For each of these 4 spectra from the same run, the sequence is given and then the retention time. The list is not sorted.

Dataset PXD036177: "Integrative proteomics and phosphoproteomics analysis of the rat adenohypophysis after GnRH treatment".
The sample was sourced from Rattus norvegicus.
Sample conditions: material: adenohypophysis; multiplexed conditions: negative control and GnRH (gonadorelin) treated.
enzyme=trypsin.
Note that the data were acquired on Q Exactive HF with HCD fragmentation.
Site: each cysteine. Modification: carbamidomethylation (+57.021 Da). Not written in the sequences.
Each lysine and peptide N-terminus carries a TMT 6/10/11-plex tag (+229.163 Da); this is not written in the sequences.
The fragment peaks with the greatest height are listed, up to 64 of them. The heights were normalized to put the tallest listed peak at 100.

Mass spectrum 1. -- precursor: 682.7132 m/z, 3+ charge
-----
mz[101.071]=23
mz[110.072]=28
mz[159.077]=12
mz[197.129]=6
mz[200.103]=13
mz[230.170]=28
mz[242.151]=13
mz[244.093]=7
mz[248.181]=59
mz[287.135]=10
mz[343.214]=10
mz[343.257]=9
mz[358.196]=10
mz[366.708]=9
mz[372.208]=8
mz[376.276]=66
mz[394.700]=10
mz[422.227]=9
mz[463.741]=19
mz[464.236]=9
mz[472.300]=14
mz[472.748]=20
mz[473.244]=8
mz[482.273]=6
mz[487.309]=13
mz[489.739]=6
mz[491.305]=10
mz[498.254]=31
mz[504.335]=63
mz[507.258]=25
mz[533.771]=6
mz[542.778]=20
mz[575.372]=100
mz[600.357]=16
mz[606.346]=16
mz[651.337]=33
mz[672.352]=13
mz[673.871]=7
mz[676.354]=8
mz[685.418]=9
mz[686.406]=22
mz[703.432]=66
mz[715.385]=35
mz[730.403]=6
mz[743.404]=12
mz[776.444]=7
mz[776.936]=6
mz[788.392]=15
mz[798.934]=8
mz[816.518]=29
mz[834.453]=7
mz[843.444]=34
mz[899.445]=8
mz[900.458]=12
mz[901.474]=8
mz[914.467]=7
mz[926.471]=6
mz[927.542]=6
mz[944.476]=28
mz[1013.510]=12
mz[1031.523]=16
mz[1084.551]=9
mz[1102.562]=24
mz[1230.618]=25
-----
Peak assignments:
y(1) 376.276
y(2) 504.335
y(3) 575.372
y(4) 703.432
y(5) 816.518
b(1) 343.257
b(2) 472.300
b(3) 600.357
b(4) 715.385
b(5) 843.444
b(7) 1031.523
b(8) 1102.562
b(9) 1230.618
y(2)-NH3 487.309
y(4)-H2O 685.418
y(4)-NH3 686.406
y(6)-NH3 927.542
b(6)-H2O 926.471
b(7)-H2O 1013.510
b(8)-H2O 1084.551
int SA 159.077
int AQ 200.103
int QL 242.151
int QD 244.093
int SAQ 287.135
imm. Q 101.071
tag ion 230.170
Best hit: LEQDQTSAQLQAQK (confident)
Retention time: 28.0 min

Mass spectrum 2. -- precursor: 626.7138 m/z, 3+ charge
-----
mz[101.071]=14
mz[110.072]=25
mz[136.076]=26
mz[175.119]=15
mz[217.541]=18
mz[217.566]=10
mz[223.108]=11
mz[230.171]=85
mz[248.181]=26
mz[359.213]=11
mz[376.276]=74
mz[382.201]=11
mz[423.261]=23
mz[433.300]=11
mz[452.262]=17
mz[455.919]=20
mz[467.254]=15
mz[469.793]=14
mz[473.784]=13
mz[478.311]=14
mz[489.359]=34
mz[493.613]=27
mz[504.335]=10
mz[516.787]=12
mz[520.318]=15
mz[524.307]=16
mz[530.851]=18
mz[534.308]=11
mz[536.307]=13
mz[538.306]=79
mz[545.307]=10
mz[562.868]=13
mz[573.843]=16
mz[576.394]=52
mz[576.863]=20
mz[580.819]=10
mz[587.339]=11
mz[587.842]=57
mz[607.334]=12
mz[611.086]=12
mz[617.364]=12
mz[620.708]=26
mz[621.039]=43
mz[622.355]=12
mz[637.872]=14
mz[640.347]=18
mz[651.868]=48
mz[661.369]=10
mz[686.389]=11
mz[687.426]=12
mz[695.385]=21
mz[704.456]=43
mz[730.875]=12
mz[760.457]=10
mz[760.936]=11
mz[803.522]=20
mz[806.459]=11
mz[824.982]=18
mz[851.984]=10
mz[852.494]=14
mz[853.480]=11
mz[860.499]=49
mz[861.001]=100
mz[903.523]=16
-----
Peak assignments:
y(1) 376.276
y(2) 489.359
y(3) 576.394
y(4) 704.456
y(5) 803.522
y(9)++ 760.457
b(1) 359.213
b(3)++ 423.261
b(4)++ 473.784
b(5)++ 538.306
b(6)++ 587.842
b(7)++ 651.868
b(8)++ 695.385
y(4)-NH3 687.426
parent-H2O+++ 620.708
parent-NH3+++ 621.039
imm. Q 101.071
tag ion 230.171
Best hit: EKETEVQSLK (confident)
Retention time: 26.3 min

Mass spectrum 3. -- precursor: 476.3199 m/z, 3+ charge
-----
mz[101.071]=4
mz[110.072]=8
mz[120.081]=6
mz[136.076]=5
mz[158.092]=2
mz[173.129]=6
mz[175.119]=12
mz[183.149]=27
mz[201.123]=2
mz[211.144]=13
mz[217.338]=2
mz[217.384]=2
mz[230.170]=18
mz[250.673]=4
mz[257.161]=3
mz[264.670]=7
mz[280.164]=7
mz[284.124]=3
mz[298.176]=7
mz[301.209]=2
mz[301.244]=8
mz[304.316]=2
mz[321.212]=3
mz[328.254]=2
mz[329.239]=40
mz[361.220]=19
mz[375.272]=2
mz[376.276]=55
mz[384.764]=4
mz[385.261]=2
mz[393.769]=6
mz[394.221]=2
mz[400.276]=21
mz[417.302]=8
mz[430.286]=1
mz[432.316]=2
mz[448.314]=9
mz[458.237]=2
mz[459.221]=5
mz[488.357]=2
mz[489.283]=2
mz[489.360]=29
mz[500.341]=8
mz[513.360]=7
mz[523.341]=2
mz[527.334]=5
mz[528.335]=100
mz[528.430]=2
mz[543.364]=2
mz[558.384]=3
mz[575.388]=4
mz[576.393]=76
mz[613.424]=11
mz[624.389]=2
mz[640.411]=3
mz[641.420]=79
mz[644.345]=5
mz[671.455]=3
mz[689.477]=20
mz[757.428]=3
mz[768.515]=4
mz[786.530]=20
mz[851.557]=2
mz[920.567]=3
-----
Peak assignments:
y(1) 376.276
y(2) 489.360
y(3) 576.393
y(4) 689.477
y(5) 786.530
y(5)++ 393.769
b(1) 329.239
b(2) 400.276
b(3) 528.335
b(4) 641.420
b(6) 851.557
y(3)-H2O 558.384
y(5)-H2O 768.515
y(5)-H2O++ 384.764
b(4)-NH3 624.389
a(1) 301.244
a(3) 500.341
a(4) 613.424
int LS-CO 173.129
int LP-CO 183.149
int LS 201.123
int LP 211.144
int PLS-H2O 280.164
int PLS 298.176
imm. Q 101.071
tag ion 230.170
Best hit: VAQLPLSLK (confident)
Retention time: 47.3 min

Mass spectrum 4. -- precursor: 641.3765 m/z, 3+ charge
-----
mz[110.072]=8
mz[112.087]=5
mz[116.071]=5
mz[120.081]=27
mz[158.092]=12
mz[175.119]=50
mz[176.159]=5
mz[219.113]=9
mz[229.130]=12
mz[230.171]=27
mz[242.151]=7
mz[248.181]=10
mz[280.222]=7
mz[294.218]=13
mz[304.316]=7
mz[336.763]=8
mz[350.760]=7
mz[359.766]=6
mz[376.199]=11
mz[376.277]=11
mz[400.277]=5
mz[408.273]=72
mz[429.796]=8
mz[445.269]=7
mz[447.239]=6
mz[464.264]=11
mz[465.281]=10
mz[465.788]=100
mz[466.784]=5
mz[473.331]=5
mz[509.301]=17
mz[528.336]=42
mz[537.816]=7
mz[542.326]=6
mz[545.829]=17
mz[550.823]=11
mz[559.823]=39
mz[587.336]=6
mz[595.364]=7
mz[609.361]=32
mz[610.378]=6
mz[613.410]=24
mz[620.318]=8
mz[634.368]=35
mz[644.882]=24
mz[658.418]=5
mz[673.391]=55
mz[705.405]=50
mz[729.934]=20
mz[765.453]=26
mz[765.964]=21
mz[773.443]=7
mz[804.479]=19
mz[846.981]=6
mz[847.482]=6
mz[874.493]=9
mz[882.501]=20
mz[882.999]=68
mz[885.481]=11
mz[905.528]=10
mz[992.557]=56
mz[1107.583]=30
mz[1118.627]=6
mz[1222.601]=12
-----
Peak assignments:
y(1) 175.119
y(4) 464.264
y(6) 634.368
y(7) 705.405
y(8) 804.479
y(9) 905.528
y(10) 992.557
y(11) 1107.583
y(12) 1222.601
b(1)++ 294.218
b(2)++ 350.760
b(3)++ 408.273
b(4)++ 465.788
b(5)++ 509.301
b(6)++ 559.823
b(7)++ 609.361
b(8)++ 644.882
b(9)++ 673.391
b(10)++ 729.934
b(11)++ 765.453
b(13)++ 874.493
y(1)-NH3 158.092
y(2)-NH3 229.130
y(3)-NH3 376.199
y(4)-NH3 447.239
b(6)-H2O++ 550.823
int AF 219.113
int AGI 242.151
imm. R-NH3 112.087
imm. F 120.081
tag ion 230.171
Best hit: KLDDSTVAGIAFAR (confident)
Retention time: 41.5 min